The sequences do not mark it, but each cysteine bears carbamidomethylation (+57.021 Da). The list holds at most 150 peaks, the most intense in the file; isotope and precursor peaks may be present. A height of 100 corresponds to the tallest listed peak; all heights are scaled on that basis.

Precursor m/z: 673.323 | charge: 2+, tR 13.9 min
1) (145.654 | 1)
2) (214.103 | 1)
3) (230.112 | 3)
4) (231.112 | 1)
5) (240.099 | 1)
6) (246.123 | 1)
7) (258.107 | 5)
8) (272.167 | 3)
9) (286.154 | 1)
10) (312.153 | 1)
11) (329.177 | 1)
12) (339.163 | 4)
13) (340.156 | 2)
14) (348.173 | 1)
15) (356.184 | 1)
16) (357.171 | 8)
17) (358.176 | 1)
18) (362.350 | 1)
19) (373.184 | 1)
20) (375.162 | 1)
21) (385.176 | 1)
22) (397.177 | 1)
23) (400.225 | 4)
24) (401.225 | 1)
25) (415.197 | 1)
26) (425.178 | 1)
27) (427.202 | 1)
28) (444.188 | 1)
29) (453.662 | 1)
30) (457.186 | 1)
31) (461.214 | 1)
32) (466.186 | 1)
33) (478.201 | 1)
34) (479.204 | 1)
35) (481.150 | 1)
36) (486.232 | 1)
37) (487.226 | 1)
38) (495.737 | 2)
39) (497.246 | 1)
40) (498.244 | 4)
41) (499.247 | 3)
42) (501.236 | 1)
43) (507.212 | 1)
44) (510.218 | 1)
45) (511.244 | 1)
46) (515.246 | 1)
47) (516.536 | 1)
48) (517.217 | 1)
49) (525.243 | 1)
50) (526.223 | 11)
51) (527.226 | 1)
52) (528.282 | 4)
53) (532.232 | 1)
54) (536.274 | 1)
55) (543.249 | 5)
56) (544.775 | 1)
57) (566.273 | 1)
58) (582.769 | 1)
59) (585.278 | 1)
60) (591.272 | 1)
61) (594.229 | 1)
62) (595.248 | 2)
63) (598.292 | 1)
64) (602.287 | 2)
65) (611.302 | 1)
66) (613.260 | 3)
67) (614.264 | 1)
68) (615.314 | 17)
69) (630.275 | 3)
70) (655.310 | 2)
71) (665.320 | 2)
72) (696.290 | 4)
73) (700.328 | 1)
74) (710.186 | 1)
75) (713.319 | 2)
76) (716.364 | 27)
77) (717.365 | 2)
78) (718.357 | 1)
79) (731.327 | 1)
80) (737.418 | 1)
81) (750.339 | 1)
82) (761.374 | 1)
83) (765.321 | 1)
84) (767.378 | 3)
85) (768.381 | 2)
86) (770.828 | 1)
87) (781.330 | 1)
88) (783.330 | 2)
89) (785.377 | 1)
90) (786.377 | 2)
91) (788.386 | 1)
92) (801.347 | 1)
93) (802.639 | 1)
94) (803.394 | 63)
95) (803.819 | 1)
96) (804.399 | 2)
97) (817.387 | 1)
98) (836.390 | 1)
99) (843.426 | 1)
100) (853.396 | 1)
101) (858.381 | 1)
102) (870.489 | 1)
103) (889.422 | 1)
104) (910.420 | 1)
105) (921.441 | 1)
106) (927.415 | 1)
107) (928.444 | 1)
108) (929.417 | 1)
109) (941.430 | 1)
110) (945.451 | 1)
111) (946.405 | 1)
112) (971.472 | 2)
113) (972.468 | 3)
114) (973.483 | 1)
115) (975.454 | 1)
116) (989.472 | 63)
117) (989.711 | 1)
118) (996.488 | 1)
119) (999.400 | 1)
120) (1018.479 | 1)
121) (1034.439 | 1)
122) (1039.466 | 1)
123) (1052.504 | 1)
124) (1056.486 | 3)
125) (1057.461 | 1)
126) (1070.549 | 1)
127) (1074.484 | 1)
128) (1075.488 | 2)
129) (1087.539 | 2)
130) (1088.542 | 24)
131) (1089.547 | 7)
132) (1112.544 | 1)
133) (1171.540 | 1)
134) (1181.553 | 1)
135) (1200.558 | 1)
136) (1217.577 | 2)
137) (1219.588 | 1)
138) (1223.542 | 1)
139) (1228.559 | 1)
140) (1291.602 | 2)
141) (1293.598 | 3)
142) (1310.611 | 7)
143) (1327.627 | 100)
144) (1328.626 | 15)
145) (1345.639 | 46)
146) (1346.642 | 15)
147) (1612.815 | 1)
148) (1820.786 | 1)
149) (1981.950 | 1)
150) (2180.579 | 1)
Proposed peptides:
1. QEVWSTSQQPR, confident
Modifications: none
Chemical formula: C57H88N18O20
Calculated monoisotopic mass: 1344.6422 Da
Intensity explained: 63%
Backbone bonds with an ion: 10 of 10
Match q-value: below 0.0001
Source protein: Zinc finger CHCC-type domain-containing protein (PDIGIT_LOCUS2939, A0A9W4U601)
Residues: 83-93
Neutral mass: 1344.631 Da
Residues whose order the peaks leave open: none
Marked peaks: [(989.472, "y8"), (803.394, "y7"), (1345.639, "p"), (716.364, "y6"), (1088.542, "y9"), (615.314, "y5"), (1346.642, "p iso1"), (526.223, "b4-NH3"), (357.171, "b3"), (1089.547, "y9 iso1"), (258.107, "b2"), (543.249, "b4"), (528.282, "y4"), (339.163, "b3-H2O"), (400.225, "y3"), (630.275, "b5"), (613.260, "b5-NH3"), (272.167, "y2"), (230.112, "a2"), (972.468, "y8-H2O iso1"), (971.472, "y8-H2O"), (786.377, "y7-NH3"), (717.365, "y6 iso1"), (713.319, "b6-H2O"), (1217.577, "y10"), (602.287, "a5"), (804.399, "y7 iso1"), (486.232, "y8-H2O++"), (785.377, "y7-H2O"), (525.243, "b4-H2O"), (614.264, "b5-NH3 iso1"), (946.405, "b8"), (731.327, "b6"), (240.099, "b2-H2O"), (1057.461, "b9-NH3"), (1200.558, "y10-NH3"), (1074.484, "b9"), (801.347, "b7-NH3"), (598.292, "y5-NH3"), (401.225, "y3 iso1"), (544.775, "y9++"), (1171.540, "b10"), (329.177, "a3"), (358.176, "b3 iso1"), (286.154, "internal VW"), (527.226, "b4-NH3 iso1"), (373.184, "internal VWS"), (375.162, "internal WST")]

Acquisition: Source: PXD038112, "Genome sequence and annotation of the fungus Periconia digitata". The sample originates from Periconia digitata. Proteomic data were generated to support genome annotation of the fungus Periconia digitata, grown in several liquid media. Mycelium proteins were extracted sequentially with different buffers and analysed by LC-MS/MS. Sample conditions: strain: Y3 (CNCM I-4278); material: mycelium. Digest: trypsin. The mass spectrometer was timsTOF Pro.